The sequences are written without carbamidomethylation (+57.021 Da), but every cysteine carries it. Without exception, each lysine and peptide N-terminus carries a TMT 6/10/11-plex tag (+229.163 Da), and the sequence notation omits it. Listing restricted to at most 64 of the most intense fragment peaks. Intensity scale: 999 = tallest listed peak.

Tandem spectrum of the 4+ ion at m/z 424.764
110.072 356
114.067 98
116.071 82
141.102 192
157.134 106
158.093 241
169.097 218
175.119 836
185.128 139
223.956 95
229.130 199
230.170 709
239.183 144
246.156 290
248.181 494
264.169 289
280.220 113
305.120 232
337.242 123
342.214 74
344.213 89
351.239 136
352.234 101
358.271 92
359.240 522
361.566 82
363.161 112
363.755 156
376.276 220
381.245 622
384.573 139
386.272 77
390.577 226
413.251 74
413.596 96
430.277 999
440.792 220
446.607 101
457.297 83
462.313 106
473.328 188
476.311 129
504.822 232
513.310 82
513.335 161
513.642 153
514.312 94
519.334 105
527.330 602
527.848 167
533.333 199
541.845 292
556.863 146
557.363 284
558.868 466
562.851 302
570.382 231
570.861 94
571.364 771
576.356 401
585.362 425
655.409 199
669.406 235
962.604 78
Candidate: RKPGAGGSPALAR [secure]
Elemental formula: C68[13C]8H132N22[15N]2O19 | Theoretical neutral mass: 1695.0310 Da | Backbone bonds with an ion: 8 of 12 | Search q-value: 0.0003 | Protein: MAP7 domain-containing protein 1 (Map7d1, A2AJI0) | Observed mass: 1695.027 Da | Order not shown by the fragments: K2-G6
Fragment assignments:
175.119,y(1)
246.156,y(2)
359.240,y(3)
430.277,y(4)
527.330,y(5)
264.169,y(5)++
386.272,b(1)
513.335,b(6)++
541.845,b(7)++
361.566,b(7)+++
585.362,b(8)++
390.577,b(8)+++
669.406,b(10)++
446.607,b(10)+++
158.093,y(1)-NH3
229.130,y(2)-NH3
342.214,y(3)-NH3
413.251,y(4)-NH3
363.755,b(2)-NH3++
440.792,b(4)-NH3++
476.311,b(5)-NH3++
504.822,b(6)-NH3++
533.333,b(7)-NH3++
576.356,b(8)-H2O++
141.102,PA-CO internal
157.134,AL-CO internal
169.097,PA internal
185.128,AL internal
230.170,cleaved tag

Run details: Sample species: Mus musculus. Recorded for this sample: strain: C57BL/6J; material: heart left ventricle. Proteolysis was carried out with trypsin. The instrument was Q Exactive, and the fragmentation method was HCD.